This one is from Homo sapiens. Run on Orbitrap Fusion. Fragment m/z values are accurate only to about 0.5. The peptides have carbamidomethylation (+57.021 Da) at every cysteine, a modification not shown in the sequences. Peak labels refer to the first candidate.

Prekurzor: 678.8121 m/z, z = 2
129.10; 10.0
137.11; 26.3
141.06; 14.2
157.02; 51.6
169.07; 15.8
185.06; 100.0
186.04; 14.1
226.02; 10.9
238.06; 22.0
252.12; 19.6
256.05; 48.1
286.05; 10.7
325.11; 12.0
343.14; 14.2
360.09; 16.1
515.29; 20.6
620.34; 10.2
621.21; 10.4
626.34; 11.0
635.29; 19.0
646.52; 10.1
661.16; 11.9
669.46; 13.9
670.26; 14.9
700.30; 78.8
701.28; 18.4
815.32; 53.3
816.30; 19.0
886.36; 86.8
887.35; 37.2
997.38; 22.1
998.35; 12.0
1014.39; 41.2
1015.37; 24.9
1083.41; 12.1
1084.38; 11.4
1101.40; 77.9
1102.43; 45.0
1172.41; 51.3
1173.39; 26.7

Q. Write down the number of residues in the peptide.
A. 13 amino acid residues.

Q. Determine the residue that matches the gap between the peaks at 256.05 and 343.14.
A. The step is 87.09; serine (S) has residue mass 87.03 and matches it.

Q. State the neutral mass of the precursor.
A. With 1.00728 as the proton mass, (m/z − 1.00728) × 2 = 1355.610 Da.

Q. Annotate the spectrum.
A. 515.29 y4; 700.30 y6 +GQ; 815.32 y7 +D; 886.36 y8 +A; 1014.39 y9 +Q; 1101.40 y10 +S; 635.29 y12²⁺ +PA; 256.05 b3 +SPA; 343.14 b4 +S; 997.38 y9-NH3; 1083.41 y10-H2O; 238.06 b3-H2O; 325.11 b4-H2O; 157.02 a2; 185.06 y1 or b2; 626.34 y5-NH3 or y12-H2O²⁺; 1172.41 y11 or b12; 701.28 y6 M+1; 816.30 y7 M+1; 887.35 y8 M+1; 998.35 y9-NH3 M+1; 1015.37 y9 M+1; 1102.43 y10 M+1

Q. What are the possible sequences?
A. SPASQADGQSGWR(+10) [0.99]